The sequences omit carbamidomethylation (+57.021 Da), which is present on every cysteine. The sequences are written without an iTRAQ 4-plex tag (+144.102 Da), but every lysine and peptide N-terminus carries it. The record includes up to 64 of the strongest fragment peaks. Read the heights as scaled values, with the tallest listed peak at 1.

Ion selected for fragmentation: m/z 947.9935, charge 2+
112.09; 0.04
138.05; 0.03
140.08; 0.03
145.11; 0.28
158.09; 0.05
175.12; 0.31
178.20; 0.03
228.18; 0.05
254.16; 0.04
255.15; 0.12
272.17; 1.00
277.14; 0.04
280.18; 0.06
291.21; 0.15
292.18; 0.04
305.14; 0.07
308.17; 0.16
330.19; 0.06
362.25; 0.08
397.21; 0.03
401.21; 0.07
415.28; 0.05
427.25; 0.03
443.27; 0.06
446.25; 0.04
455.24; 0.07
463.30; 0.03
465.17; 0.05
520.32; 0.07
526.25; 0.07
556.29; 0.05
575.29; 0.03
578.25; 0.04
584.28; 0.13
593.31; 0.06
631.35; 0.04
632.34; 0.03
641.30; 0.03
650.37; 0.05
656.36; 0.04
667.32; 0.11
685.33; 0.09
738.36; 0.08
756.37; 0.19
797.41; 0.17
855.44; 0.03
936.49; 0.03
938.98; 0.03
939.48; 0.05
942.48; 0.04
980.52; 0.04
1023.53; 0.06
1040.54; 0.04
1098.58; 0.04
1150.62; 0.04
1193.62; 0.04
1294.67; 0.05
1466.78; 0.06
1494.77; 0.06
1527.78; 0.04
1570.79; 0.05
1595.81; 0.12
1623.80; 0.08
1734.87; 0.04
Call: YFETAVSRPGLEEPR
How sure: 0.99
Modified residues: only the fixed ones
Precursor mass error: +0.9 ppm
Backbone bonds with an ion: 11 of 14
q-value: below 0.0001
Protein match: H-2 class I histocompatibility antigen, D-B alpha chain (H2-D1, P01899)
Observed mass: 1893.972 Da
Peak annotations: 112.09: R-NH3 immonium | 145.11: tag ion | 158.09: y1-NH3 | 175.12: y1 | 254.16: y2-H2O | 255.15: y2-NH3 | 272.17: y2 | 280.18: a1 | 308.17: b1 | 397.21: internal-PGLE | 401.21: y3 | 427.25: a2 | 455.24: b2 | 526.25: internal-PGLEE | 556.29: a3 | 584.28: b3 | 656.36: y12(2+) | 667.32: b4-H2O | 685.33: b4 | 738.36: b5-H2O | 756.37: b5 | 797.41: y7 | 855.44: b6 | 936.49: y8-NH3 | 938.98: prec-H2O(2+) | 939.48: prec-NH3(2+) | 942.48: b7 | 1023.53: y9-NH3 | 1040.54: y9 | 1098.58: b8 | 1193.62: y11-NH3 | 1294.67: y12-NH3 | 1466.78: a12 | 1494.77: b12 | 1570.79: y14-NH3 | 1595.81: a13 | 1623.80: b13

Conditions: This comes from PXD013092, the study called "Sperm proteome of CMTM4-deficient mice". organism=Mus musculus. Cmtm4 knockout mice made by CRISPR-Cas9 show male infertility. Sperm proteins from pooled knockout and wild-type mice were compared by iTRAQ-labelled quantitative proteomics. Conditions of this sample: material: sperm; itraq mix: Cmtm4 knockout and wild type. Proteins were proteolysed with trypsin. For these measurements the instrument was Q Exactive.